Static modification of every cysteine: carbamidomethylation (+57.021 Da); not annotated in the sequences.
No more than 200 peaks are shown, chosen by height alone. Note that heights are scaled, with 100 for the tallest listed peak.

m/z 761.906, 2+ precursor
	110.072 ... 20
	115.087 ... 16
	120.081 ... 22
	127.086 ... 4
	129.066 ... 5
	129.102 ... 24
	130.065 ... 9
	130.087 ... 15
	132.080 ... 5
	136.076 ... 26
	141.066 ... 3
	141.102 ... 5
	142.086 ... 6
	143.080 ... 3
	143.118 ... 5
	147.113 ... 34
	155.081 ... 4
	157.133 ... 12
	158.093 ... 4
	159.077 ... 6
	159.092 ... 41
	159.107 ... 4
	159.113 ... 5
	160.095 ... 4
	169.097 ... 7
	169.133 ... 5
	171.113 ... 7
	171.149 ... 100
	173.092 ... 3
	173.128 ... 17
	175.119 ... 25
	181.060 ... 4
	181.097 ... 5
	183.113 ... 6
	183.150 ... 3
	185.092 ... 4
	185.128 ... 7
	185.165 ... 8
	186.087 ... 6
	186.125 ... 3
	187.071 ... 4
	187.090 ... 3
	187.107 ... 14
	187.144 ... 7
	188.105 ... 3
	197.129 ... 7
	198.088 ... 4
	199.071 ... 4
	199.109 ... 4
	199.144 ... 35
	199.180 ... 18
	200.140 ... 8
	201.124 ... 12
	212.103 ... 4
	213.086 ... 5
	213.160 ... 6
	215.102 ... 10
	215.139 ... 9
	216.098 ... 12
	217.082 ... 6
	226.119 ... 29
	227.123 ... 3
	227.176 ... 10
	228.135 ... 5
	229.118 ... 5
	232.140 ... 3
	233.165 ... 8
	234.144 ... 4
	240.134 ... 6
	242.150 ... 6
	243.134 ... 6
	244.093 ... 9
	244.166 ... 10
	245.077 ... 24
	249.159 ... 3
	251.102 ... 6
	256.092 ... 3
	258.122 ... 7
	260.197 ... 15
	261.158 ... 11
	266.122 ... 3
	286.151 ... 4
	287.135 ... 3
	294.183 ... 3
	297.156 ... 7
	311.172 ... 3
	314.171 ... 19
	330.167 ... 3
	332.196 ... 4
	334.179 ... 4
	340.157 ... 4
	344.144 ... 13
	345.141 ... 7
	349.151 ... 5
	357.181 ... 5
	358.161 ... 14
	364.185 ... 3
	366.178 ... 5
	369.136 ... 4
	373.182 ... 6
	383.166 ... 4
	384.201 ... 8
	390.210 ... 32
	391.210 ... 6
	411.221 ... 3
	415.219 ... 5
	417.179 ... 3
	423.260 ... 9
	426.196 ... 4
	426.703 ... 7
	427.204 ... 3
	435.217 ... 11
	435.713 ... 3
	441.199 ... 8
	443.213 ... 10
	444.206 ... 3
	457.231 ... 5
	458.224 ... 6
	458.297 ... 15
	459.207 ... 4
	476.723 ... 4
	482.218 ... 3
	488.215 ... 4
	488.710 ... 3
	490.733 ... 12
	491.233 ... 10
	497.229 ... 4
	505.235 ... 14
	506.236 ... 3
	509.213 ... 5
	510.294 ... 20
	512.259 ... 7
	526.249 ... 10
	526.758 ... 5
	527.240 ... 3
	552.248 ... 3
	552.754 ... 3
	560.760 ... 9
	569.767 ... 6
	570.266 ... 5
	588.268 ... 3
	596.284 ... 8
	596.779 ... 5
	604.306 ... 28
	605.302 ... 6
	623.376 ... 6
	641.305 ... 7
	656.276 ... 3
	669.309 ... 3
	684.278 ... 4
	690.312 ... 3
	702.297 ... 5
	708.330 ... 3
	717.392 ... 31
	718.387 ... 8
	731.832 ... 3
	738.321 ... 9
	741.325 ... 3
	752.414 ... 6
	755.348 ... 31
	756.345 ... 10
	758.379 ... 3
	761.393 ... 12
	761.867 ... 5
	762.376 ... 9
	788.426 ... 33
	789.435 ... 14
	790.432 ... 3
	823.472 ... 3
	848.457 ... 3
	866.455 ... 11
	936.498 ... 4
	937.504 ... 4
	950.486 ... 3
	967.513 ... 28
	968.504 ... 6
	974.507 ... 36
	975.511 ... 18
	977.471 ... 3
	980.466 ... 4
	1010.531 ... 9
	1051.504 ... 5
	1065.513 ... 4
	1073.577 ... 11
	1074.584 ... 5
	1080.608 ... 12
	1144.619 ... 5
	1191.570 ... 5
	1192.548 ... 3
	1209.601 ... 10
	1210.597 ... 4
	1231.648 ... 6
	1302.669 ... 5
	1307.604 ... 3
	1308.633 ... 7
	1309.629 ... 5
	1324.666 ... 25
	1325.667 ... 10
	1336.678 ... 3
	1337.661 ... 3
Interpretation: VVDELTNELSYIK, high
Modifications: none; Formula: C68H111N15O24; Theoretical neutral mass: 1521.7926 Da; Intensity explained: 26%; Bonds covered: 11 of 12; Source protein: Probable prefoldin subunit 3 (pfd-3, O18054); Residues the ladder does not order: none
Identified fragments:
147.113  y(1)
260.197  y(2)
423.260  y(3)
510.294  y(4)
623.376  y(5)
752.414  y(6)
866.455  y(7)
967.513  y(8)
1324.666  y(11)
199.144  b(2)
314.171  b(3)
443.213  b(4)
129.102  y(1)-H2O
130.087  y(1)-NH3
848.457  y(7)-H2O
950.486  y(8)-NH3
171.149  a(2)
415.219  a(4)
330.167  ELS internal
344.144  VDE internal
345.141  TNE internal
358.161  DEL internal
364.185  LSY internal
444.206  NELS internal
457.231  VDEL internal
458.224  ELTN internal
459.207  DELT internal
136.076  imm. Y
1325.667  y(11) isotope

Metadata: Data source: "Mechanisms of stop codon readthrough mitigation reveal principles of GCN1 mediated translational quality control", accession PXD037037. Species listed for the study: Caenorhabditis elegans and Homo sapiens. Proteins were proteolysed with trypsin. Recorded with HCD fragmentation (instrument: Q Exactive HF).